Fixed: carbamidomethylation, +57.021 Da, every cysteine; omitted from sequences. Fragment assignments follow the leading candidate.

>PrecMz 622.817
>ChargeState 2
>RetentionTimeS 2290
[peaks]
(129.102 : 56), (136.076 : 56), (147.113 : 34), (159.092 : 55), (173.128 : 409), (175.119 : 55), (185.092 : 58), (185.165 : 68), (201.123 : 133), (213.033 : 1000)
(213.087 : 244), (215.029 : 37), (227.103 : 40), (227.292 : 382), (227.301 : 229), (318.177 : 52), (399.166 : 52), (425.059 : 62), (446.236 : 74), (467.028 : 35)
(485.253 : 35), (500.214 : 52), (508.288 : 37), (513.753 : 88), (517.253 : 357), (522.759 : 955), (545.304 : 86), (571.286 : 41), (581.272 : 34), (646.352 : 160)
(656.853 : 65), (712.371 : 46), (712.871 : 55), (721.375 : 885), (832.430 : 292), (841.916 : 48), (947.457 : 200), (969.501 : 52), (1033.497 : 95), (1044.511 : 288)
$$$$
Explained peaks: 147.11 = y1+, 318.18 = y3+, 446.24 = y4+, 545.30 = y5+, 646.35 = y6+, 832.43 = y7+, 947.46 = y8+, 1044.51 = y9+, 522.76 = y9++, 201.12 = b2+, 129.10 = y1-H2O+, 513.75 = y9-H2O++, 581.27 = b5-H2O+, 173.13 = a2+, 185.09 = internal PD-CO, 213.09 = internal PD, 399.17 = internal PDW, 500.21 = internal PDWT, 159.09 = imm W
Possible sequences:
#1 SLPDWTVQNGK	confident, 99%
Elemental formula: C55H85N15O18
Calculated monoisotopic mass: 1243.6197 Da
Intensity explained: 47%
Bonds covered: 8 of 10
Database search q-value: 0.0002
Source protein: Platelet endothelial cell adhesion molecule (PECAM1, P16284)
Protein positions: 41-51
Taxon: Homo sapiens
Observed mass: 1243.619 Da

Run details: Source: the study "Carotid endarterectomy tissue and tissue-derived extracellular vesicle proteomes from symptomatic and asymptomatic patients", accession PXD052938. Species sampled: Homo sapiens. The digesting enzyme was trypsin. Instrument: Orbitrap Exploris 480, HCD.